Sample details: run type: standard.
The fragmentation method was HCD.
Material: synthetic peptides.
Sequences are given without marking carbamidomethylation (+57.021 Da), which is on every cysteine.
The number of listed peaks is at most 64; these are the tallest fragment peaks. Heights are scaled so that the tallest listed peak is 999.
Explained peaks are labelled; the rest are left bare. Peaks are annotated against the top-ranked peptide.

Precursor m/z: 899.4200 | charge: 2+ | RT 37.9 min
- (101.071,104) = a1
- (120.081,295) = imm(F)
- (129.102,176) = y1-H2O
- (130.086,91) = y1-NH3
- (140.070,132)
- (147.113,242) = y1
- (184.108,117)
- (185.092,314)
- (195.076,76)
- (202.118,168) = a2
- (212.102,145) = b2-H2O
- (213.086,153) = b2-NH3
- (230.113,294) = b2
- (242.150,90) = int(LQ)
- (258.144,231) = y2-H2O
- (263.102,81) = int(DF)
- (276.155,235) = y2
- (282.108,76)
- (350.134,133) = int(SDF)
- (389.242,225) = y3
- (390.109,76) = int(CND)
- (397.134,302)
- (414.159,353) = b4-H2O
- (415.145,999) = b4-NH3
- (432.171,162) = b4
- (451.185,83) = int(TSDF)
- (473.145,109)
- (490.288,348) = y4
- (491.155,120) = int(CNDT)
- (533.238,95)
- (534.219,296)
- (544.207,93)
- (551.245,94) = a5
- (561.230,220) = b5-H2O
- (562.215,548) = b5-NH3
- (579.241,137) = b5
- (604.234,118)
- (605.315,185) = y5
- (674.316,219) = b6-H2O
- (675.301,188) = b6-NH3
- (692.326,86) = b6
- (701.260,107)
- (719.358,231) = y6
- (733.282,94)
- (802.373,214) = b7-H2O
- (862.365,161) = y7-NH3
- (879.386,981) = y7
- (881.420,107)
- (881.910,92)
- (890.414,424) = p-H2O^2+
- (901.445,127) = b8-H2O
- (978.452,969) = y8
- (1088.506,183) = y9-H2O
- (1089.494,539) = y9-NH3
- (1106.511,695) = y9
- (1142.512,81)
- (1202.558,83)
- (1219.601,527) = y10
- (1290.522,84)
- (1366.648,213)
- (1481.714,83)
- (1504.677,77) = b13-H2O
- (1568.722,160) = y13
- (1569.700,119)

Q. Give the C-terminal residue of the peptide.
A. K, lysine.

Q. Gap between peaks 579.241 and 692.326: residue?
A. Gap of 113.085 observed, consistent with residue mass 113.084 for leucine or isoleucine (L/I).

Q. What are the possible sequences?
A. QTSDFLQVCNDTLEK (very strong)